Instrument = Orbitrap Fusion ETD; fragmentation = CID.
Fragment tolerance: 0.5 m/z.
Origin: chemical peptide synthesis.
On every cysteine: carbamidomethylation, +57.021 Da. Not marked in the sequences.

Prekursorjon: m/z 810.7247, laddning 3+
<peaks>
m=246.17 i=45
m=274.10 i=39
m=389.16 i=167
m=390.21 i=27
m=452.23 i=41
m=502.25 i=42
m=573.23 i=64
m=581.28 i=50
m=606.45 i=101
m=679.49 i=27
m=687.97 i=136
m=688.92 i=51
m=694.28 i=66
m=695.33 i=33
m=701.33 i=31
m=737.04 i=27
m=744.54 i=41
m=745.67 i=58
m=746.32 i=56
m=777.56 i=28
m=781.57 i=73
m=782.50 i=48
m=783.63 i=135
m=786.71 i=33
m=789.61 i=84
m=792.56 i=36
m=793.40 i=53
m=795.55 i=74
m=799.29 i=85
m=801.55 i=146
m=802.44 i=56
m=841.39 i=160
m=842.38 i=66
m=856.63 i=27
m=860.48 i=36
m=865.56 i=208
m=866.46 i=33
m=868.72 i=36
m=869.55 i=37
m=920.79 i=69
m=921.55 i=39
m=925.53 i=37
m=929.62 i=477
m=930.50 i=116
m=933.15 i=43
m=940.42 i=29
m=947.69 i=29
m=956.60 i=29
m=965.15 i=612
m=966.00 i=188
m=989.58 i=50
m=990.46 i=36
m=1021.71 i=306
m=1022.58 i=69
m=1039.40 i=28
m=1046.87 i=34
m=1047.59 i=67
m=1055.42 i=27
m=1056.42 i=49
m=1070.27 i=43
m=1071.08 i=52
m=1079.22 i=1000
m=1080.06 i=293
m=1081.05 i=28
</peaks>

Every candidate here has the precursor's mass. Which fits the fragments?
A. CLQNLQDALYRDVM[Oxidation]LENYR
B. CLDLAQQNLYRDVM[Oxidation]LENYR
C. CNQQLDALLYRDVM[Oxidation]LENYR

The answer is CLDLAQQNLYRDVM[Oxidation]LENYR, option B. b and y ion matches: 18 for A, 27 for B and 16 for C.

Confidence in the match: 0.99
What each peak is:
- 246.17: a2
- 274.10: b2
- 389.16: b3
- 390.21: b3 iso1
- 452.23: y3
- 502.25: b4
- 573.23: b5
- 581.28: y4
- 606.45: y9(2+)
- 687.97: y10(2+)
- 694.28: y5
- 695.33: y5 iso1
- 701.33: b6
- 744.54: y11(2+)
- 795.55: b13(2+)
- 801.55: y12(2+)
- 841.39: y6
- 842.38: y6 iso1
- 865.56: y13(2+)
- 929.62: y14(2+)
- 940.42: y7
- 965.15: y15(2+)
- 1021.71: y16(2+)
- 1055.42: y8
- 1056.42: b9
- 1079.22: y17(2+)